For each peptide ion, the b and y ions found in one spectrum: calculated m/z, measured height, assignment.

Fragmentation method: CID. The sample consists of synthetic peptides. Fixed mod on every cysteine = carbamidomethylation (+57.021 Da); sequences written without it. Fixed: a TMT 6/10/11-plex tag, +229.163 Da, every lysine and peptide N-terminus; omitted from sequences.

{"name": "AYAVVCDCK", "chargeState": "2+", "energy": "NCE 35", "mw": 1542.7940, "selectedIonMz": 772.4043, "data": [[536.306, 1.000, "y2"], [1008.502, 0.870, "b7"], [634.376, 0.520, "b4"], [910.432, 0.520, "y5"], [1009.501, 0.500, "y6"], [535.308, 0.450, "b3"], [811.364, 0.420, "y4"], [733.445, 0.310, "b5"], [1080.538, 0.300, "y7"], [1243.601, 0.250, "y8"], [464.271, 0.230, "b2"], [301.207, 0.150, "b1"], [651.333, 0.130, "y3"], [376.276, 0.070, "y1"], [893.475, 0.070, "b6"], [1168.533, 0.040, "b8"]]}

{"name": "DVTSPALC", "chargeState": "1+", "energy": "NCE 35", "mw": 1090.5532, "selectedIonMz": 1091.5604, "data": [[913.519, 1.000, "b7"], [800.435, 0.540, "b6"], [632.345, 0.480, "b4"], [545.313, 0.170, "b3"], [345.197, 0.130, "b1"], [444.266, 0.110, "b2"], [460.222, 0.050, "y4"], [729.398, 0.030, "b5"], [547.254, 0.020, "y5"], [747.371, 0.010, "y7"]]}

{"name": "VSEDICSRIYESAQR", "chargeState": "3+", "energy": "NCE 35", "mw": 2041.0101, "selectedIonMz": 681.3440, "data": [[691.846, 1.000, "y11²⁺"], [660.340, 0.650, "b4"], [934.456, 0.240, "b14²⁺"], [461.247, 0.190, "y4"], [645.340, 0.190, "b9²⁺"], [791.393, 0.170, "b11²⁺"], [857.397, 0.130, "y14²⁺"], [870.427, 0.120, "b13²⁺"], [834.909, 0.090, "b12²⁺"], [866.437, 0.090, "y7"], [749.359, 0.080, "y12²⁺"], [753.353, 0.080, "y6"], [588.798, 0.070, "b8²⁺"], [773.424, 0.060, "b5"], [545.313, 0.050, "b3"], [590.289, 0.050, "y5"], [726.871, 0.050, "b10²⁺"], [555.289, 0.040, "y9²⁺"], [329.239, 0.030, "b1"], [635.304, 0.030, "y10²⁺"], [933.455, 0.030, "b6"], [416.271, 0.010, "b2"], [813.881, 0.010, "y13²⁺"]]}

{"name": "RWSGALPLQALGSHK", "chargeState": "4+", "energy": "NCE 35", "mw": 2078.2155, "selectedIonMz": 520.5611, "data": [[655.383, 1.000, "b10²⁺"], [619.864, 0.690, "b9²⁺"], [555.835, 0.470, "b8²⁺"], [657.388, 0.440, "y4"], [376.276, 0.350, "y1"], [450.766, 0.330, "b6²⁺"], [740.435, 0.240, "b12²⁺"], [783.951, 0.210, "b13²⁺"], [257.171, 0.200, "y2²⁺"], [711.925, 0.200, "b11²⁺"], [329.198, 0.160, "y4²⁺"], [499.293, 0.140, "b7²⁺"], [513.335, 0.140, "y2"], [770.472, 0.130, "y5"], [386.271, 0.120, "b1"], [590.356, 0.120, "y9²⁺"], [600.367, 0.100, "y3"], [300.687, 0.080, "y3²⁺"], [394.224, 0.070, "b5²⁺"], [568.656, 0.070, "b14³⁺"], [541.830, 0.060, "y8²⁺"], [421.258, 0.050, "y6²⁺"], [646.898, 0.040, "y10²⁺"], [900.525, 0.040, "b6"], [485.288, 0.030, "y7²⁺"], [659.383, 0.030, "b3"], [841.509, 0.030, "y6"], [431.601, 0.020, "y10³⁺"], [503.298, 0.020, "y13³⁺"], [787.441, 0.020, "b5"], [565.324, 0.010, "y14³⁺"], [572.351, 0.010, "b2"], [1110.662, 0.010, "b8"]]}

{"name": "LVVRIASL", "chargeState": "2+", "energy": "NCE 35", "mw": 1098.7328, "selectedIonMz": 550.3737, "data": [[757.493, 1.000, "y7"], [349.250, 0.750, "b4²⁺"], [484.826, 0.680, "b7²⁺"], [442.323, 0.650, "b2"], [441.310, 0.570, "b6²⁺"], [343.254, 0.530, "b1"], [658.425, 0.350, "y6"], [219.134, 0.230, "y2"], [405.792, 0.150, "b5²⁺"], [559.356, 0.110, "y5"], [881.613, 0.070, "b6"], [697.492, 0.060, "b4"], [968.645, 0.040, "b7"], [290.171, 0.030, "y3"], [403.255, 0.030, "y4"], [810.576, 0.020, "b5"], [379.250, 0.010, "y7²⁺"]]}

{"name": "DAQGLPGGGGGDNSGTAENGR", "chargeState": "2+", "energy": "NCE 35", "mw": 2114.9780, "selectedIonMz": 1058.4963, "data": [[1402.594, 1.000, "y16"], [714.398, 0.690, "b5"], [905.407, 0.550, "y9"], [601.314, 0.440, "b4"], [1211.585, 0.360, "b12"], [544.293, 0.180, "b3"], [1771.795, 0.170, "y20"], [345.197, 0.130, "b1"], [1572.700, 0.130, "y18"], [416.234, 0.070, "b2"], [1248.520, 0.060, "y14"], [346.183, 0.050, "y3"], [791.364, 0.050, "y8"], [1191.499, 0.050, "y13"], [1305.541, 0.050, "y15"], [1325.628, 0.050, "b13"], [1770.809, 0.050, "b18"], [704.332, 0.040, "y7"], [868.473, 0.040, "b7"], [1134.477, 0.040, "y12"], [1515.678, 0.040, "y17"], [701.801, 0.030, "y16²⁺"], [925.494, 0.030, "b8"], [982.516, 0.030, "b9"], [475.226, 0.020, "y4"], [546.263, 0.020, "y5"], [647.311, 0.020, "y6"], [811.451, 0.020, "b6"], [1020.434, 0.020, "y10"], [1039.537, 0.020, "b10"], [1077.456, 0.020, "y11"], [1412.660, 0.020, "b14"], [1570.729, 0.020, "b16"], [1700.758, 0.020, "y19"], [1941.874, 0.020, "b20"], [850.883, 0.010, "y19²⁺"], [1096.558, 0.010, "b11"], [1469.682, 0.010, "b15"], [1641.767, 0.010, "b17"]]}